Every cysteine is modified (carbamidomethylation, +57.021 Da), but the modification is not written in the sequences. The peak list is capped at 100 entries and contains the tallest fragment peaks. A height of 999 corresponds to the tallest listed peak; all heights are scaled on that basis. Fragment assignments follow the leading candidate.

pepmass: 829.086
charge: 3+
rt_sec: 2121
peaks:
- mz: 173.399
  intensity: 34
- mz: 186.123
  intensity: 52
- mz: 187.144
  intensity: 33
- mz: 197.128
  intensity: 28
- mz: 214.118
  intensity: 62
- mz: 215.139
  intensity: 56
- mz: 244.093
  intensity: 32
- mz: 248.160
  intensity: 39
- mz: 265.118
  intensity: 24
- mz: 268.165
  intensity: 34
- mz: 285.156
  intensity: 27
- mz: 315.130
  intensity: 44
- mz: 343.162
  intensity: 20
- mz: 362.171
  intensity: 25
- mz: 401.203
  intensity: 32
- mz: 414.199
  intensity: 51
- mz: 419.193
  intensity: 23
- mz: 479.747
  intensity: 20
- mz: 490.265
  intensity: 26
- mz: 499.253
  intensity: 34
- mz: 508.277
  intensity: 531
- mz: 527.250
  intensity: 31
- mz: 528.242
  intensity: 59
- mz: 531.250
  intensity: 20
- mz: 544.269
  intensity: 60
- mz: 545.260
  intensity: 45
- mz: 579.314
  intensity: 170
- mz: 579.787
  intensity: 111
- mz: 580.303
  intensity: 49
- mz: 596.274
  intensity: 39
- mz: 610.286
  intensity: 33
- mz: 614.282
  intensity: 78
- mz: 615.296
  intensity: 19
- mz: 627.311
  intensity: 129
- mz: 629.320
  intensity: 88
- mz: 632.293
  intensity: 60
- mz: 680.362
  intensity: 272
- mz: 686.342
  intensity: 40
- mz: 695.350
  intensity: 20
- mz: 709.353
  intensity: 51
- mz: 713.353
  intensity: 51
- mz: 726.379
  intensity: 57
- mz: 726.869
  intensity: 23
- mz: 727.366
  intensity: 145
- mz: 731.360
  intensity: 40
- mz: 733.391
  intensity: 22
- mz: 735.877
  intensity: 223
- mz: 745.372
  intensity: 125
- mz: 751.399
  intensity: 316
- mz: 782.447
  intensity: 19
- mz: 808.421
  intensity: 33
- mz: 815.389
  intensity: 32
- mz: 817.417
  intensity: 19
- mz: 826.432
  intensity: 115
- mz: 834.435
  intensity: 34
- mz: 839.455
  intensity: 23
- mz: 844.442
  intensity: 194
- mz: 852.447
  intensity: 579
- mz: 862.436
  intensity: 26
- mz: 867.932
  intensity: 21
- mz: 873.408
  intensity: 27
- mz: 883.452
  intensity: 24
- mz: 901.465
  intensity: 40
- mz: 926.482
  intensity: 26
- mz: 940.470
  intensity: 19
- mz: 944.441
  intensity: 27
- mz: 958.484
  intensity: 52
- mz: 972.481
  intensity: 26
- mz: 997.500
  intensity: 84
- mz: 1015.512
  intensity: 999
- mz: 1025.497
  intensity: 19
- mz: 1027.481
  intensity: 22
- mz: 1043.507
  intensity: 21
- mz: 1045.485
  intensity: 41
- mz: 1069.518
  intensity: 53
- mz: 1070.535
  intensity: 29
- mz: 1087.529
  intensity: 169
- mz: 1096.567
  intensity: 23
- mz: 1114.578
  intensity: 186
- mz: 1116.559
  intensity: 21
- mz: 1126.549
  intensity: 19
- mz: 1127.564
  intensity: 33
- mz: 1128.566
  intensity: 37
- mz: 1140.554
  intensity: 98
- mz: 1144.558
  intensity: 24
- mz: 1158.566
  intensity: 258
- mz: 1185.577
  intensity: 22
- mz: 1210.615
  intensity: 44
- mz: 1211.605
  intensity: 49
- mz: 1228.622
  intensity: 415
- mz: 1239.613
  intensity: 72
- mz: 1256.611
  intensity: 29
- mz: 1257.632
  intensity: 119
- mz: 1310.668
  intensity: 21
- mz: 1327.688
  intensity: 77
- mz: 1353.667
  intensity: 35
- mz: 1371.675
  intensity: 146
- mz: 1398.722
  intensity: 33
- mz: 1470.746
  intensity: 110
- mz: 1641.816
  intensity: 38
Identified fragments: 186.12 [int. VN-CO], 187.14 [a2], 197.13 [b2-H2O], 214.12 [int. VN], 215.14 [b2], 244.09 [int. ADG], 248.16 [y2], 265.12 [int. YT], 268.17 [b3-H2O], 285.16 [int. AVN], 315.13 [int. GGQ(+0.98)A], 343.16 [int. VGGQ(+0.98)], 362.17 [int. PYT], 401.20 [b4], 414.20 [int. Q(+0.98)AVN], 490.27 [y4-H2O], 499.25 [y9-H2O 2+], 508.28 [y4], 527.25 [b6-H2O], 545.26 [b6], 579.31 [y5], 614.28 [b7-H2O], 632.29 [b7], 680.36 [y6], 727.37 [b8-H2O], 733.39 [y7-H2O], 745.37 [b8], 751.40 [y7], 826.43 [b9-H2O], 834.44 [y8-H2O], 844.44 [b9], 852.45 [y8], 862.44 [y17-NH3 2+], 883.45 [b10-H2O], 901.47 [b10], 940.47 [b11-H2O], 958.48 [b11], 997.50 [y9-H2O], 1015.51 [y9], 1069.52 [b12-H2O], 1087.53 [b12], 1096.57 [y10-H2O], 1114.58 [y10], 1140.55 [b13-H2O], 1158.57 [b13], 1210.62 [y11-H2O], 1211.61 [y11-NH3], 1228.62 [y11], 1239.61 [b14-H2O], 1257.63 [b14], 1310.67 [y12-NH3], 1327.69 [y12], 1353.67 [b15-H2O], 1371.68 [b15], 1398.72 [y13], 1470.75 [b16], 1641.82 [y16]
Matches:
- ITADGSSIVGGQ(+0.98)AVNVYTATAPYTK: confident
Modified residues: deamidation on Q12; Elemental formula: C109H173N27O39; Theoretical neutral mass: 2484.2384 Da; Explained intensity: 79%; Cleavages seen: 19 of 24; Residues the ladder does not order: I1-T2, A3-D4, G5-S6, P22-Y23, T24-K25

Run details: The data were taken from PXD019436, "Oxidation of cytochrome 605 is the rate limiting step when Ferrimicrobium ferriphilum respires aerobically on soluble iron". Organism: Ferrimicrobium acidiphilum DSM 19497. Conditions of this sample: run type: fraction series; strain: DSM 19497; material: cells; fraction: basic reverse phase fraction 11. Proteolysis: trypsin. For these measurements the instrument was Orbitrap Fusion and fragmentation was done by HCD.